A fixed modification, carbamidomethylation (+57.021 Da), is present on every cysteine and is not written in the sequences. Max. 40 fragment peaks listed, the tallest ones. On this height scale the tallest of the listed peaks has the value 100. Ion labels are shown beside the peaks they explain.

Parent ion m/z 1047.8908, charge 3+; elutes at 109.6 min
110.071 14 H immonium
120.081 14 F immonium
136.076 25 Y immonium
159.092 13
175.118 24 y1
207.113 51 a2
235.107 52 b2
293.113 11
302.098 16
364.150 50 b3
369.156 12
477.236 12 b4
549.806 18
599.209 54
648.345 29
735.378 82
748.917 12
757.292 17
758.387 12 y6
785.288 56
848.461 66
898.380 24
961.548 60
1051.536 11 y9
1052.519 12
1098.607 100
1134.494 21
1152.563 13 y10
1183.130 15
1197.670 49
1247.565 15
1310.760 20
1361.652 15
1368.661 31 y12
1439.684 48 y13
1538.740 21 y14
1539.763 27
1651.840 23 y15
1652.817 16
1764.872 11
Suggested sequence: AYELSTLTGTQVLLLVASETGHVYTFATR
Estimated confidence: 90%
Next best: nothing close
Elemental formula: C142H225N35O45
Monoisotopic mass: 3140.6394 Da
Backbone bonds with an ion: 11 of 28
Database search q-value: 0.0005
Neutral mass: 3140.651 Da
Stretches of unproven order: A1-Y2, S5-L14, S18-E19, G21-V23, Y24-T28

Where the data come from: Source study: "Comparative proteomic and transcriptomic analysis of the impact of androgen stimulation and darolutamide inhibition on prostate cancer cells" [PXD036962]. Taxon: Homo sapiens. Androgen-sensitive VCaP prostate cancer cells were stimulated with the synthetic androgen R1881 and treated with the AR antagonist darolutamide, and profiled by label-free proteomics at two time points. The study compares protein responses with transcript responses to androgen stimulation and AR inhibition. Sample details: strain: VCaP; material: prostate cancer cell line. The proteins were cleaved with trypsin. Data were collected with HCD fragmentation on Q Exactive Plus.